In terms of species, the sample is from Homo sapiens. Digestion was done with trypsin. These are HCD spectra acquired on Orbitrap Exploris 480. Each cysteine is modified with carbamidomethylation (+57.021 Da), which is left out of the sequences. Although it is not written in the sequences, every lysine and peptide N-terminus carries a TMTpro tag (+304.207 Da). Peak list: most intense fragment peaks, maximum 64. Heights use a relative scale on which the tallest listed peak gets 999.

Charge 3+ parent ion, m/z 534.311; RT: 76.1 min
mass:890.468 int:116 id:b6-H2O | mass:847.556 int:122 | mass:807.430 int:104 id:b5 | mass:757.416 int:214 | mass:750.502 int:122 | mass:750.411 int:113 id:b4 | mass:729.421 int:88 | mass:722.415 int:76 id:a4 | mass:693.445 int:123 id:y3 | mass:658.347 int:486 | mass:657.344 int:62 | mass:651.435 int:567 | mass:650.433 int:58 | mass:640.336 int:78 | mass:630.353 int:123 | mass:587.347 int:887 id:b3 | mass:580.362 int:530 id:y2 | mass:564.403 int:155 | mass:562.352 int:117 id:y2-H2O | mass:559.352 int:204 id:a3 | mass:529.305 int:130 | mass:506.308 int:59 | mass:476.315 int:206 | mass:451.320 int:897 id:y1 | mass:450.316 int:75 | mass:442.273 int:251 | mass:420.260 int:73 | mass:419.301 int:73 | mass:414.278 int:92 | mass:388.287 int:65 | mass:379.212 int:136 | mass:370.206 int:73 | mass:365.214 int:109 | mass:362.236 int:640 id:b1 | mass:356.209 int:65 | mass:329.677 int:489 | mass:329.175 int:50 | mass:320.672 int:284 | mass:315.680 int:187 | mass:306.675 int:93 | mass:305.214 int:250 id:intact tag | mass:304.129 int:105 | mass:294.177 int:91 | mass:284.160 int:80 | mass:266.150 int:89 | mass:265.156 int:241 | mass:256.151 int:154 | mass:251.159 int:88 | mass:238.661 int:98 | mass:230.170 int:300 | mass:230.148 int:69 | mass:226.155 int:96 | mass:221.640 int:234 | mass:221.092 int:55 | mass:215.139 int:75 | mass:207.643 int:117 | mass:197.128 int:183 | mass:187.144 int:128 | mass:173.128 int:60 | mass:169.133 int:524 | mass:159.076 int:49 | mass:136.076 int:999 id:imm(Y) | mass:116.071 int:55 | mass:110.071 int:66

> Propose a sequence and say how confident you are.
GPQYGTLEK
P(correct): 99%

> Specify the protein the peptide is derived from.
Protein kinase C and casein kinase substrate in neurons protein 3 (PACSIN3, Q9UKS6), residues 71 to 79.

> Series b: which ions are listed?
b1, b3, b4 and b5.